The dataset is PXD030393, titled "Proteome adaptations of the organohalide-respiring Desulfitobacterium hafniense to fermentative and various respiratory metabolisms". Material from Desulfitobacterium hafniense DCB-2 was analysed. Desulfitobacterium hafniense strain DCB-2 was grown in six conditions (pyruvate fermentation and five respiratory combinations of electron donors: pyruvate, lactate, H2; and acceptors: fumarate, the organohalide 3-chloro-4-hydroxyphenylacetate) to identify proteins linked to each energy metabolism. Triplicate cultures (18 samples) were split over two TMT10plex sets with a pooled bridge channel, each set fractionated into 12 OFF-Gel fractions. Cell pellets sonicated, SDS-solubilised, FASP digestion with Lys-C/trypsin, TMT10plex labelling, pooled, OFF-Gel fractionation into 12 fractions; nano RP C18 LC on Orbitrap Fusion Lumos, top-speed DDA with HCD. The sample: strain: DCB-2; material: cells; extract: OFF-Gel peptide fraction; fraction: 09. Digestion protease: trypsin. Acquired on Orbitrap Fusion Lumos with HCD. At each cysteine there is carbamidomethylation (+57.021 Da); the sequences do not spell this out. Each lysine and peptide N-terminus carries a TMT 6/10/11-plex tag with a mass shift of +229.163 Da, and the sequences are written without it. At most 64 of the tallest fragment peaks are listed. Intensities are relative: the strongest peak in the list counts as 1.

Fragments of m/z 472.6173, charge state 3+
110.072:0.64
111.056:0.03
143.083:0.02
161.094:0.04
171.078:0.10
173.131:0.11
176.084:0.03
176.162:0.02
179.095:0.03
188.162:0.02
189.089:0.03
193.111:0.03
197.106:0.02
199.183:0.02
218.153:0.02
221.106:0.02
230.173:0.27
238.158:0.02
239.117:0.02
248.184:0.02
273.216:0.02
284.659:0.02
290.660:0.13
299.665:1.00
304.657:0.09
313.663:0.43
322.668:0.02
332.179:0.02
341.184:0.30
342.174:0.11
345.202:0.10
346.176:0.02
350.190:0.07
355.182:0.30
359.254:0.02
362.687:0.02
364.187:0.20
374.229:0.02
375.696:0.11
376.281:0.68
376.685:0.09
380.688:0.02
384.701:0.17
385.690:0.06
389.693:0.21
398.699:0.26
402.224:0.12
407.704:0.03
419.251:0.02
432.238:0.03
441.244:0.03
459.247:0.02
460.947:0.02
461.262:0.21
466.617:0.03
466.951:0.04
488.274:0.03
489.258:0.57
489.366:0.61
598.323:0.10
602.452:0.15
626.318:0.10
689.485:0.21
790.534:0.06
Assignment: DGSHTSIIK, 0.99
PTMs: only the fixed ones | Theoretical neutral mass: 1414.8186 Da | Precursor error: +8.1 ppm | Matched intensity: 65% | Protein match: Beta sliding clamp (Dhaf_0002, B8FXW7) | Residues: 275-283 | Species: Desulfitobacterium hafniense | Precursor neutral mass: 1414.830 Da
Peak assignments:
376.281  y1 +K
489.366  y2 +I
602.452  y3 +I
689.485  y4 +S
790.534  y5 +T
345.202  b1 +D
402.224  b2 +G
489.258  b3 +S
626.318  b4 +H
313.663  b4++
364.187  b5++ +T
407.704  b6++ +S
359.254  y1-NH3
304.657  b4-H2O++
355.182  b5-H2O++
398.699  b6-H2O++
374.229  a2
461.262  a3
598.323  a4
466.617  precursor-H2O+++
161.094  int. TS-CO
171.078  int. TS-H2O
189.089  int. TS
221.106  int. HT-H2O
239.117  int. HT
110.072  immonium H
230.173  tag ion
466.951  precursor-H2O+++ 13C